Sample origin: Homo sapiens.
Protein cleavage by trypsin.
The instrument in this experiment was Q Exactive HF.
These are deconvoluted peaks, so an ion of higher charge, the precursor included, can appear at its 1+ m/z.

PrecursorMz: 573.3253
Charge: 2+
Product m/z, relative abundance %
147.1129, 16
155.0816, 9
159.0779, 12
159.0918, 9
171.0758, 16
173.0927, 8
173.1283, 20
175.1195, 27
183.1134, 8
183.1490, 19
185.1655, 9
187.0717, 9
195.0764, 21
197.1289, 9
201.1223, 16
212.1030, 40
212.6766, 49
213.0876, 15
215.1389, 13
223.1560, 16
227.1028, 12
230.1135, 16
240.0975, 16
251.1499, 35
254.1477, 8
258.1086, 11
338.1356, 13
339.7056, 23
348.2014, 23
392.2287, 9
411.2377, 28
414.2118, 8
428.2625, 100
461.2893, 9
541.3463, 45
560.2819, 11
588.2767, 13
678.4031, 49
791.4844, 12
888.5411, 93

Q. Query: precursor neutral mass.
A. Mass (neutral) 1144.636 Da, computed as (m/z − 1.00728) × 2.

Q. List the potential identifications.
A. QEPLHLPGVR
Probability correct: 0.99
Close rivals: none close

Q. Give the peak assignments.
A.
- 155.0816: internal PG
- 175.1195: y1+
- 223.1560: internal LH-CO
- 227.1028: internal EP
- 230.1135: a2+
- 240.0975: b2-H2O+
- 251.1499: internal LH
- 254.1477: internal PGV
- 258.1086: b2+
- 338.1356: b3-NH3+
- 339.7056: y6++
- 348.2014: internal PLH
- 411.2377: y4-NH3+
- 428.2625: y4+
- 461.2893: internal PLHL
- 541.3463: y5+
- 588.2767: b5-NH3+
- 678.4031: y6+
- 791.4844: y7+
- 888.5411: y8+